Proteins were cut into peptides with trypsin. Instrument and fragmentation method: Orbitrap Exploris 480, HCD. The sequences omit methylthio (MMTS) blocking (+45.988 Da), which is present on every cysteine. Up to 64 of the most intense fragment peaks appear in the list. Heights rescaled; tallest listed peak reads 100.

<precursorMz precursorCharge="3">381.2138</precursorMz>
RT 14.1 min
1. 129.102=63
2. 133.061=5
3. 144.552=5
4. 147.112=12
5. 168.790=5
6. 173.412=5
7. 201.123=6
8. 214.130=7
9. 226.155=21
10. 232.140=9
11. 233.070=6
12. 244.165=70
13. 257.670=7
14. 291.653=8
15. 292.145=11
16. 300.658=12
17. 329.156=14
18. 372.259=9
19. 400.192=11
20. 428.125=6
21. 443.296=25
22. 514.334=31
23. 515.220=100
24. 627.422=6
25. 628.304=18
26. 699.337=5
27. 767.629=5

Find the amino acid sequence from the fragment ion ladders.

Neutral precursor mass: 1140.620 Da, from m/z 381.2138 at charge 3+.

y ladder from the C-terminus, baseline water + proton = 19.018:
y1 147.112: +128.094 = K
y2 244.165: +97.053 = P
y3 372.259: +128.094 = K
y4 443.296: +71.037 = A
y5 514.334: +71.038 = A
y6 627.422: +113.088 = L/I
Remainder from the last y ion to MH+: 514.20 = a gap of unknown composition

Reading the b ions from the N-terminus, with a proton (1.007) as the start:
b2 214.130: +213.123 = possibly G + R, or N + V
b3 329.156: +115.026 = maybe D
b4 400.192: +71.036 = A
b5 515.220: +115.028 = D
b6 628.304: +113.084 = L/I
b7 699.337: +71.033 = A

The steps fix [213.123][115.026]ADLAAKPK, where a mass stands for residues that they leave open. Read L as L or I.

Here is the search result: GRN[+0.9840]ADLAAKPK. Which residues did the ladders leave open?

GR accounts for the 213.123 gap (calc. 213.123).
N[+0.9840] accounts for the 115.026 gap (calc. 115.027).
Its calculated mass is 1140.625 Da, and the precursor gives 1140.620.

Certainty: 0.99
Fragment ions:
515.220	b5
244.165	y2
129.102	y1-H2O
514.334	y5
443.296	y4
226.155	y2-H2O
628.304	b6
329.156	b3
147.112	y1
400.192	b4
372.259	y3
214.130	b2
257.670	y5++
627.422	y6
699.337	b7